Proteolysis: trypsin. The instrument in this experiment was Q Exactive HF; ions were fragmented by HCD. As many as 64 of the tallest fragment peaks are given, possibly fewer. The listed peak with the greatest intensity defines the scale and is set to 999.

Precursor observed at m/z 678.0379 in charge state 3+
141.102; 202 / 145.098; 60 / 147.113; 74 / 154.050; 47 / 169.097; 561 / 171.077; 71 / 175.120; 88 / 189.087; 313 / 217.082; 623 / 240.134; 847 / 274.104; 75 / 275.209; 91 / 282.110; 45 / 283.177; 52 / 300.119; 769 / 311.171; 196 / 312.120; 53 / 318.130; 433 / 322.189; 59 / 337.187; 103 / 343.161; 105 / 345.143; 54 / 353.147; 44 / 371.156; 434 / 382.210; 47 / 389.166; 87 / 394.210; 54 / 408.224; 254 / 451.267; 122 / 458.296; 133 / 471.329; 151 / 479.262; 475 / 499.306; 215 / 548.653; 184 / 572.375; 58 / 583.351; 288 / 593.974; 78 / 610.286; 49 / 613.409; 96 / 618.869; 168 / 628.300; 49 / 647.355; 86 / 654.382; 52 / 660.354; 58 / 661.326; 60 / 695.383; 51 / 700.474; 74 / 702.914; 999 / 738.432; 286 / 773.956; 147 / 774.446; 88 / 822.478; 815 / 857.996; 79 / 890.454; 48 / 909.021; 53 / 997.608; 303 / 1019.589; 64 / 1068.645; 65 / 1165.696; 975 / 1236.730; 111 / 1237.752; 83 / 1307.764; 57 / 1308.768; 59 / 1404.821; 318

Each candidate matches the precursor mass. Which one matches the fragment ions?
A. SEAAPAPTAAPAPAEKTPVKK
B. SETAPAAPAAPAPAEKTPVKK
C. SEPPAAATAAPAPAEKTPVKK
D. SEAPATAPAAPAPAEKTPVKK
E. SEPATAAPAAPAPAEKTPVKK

B
Tally of matched b and y ions: 15 for A, 24 for B, 15 for C, 19 for D and 20 for E.

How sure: almost certain, 99%
Annotated peaks:
m/z 147.113: y1
m/z 275.209: y2
m/z 471.329: y4
m/z 572.375: y5
m/z 700.474: y6
m/z 997.608: y9
m/z 499.306: y9++
m/z 1068.645: y10
m/z 1165.696: y11
m/z 583.351: y11++
m/z 1236.730: y12
m/z 618.869: y12++
m/z 1307.764: y13
m/z 654.382: y13++
m/z 1404.821: y14
m/z 702.914: y14++
m/z 738.432: y15++
m/z 773.956: y16++
m/z 822.478: y17++
m/z 857.996: y18++
m/z 217.082: b2
m/z 318.130: b3
m/z 389.166: b4
m/z 628.300: b7
m/z 300.119: b3-H2O
m/z 371.156: b4-H2O
m/z 610.286: b7-H2O
m/z 189.087: a2
m/z 141.102: AP-CO internal
m/z 169.097: AP internal
m/z 240.134: APA internal
m/z 311.171: APAA internal
m/z 337.187: PAAP internal
m/z 408.224: PAAPA internal
m/z 479.262: PAAPAA internal
m/z 1308.768: y13 isotope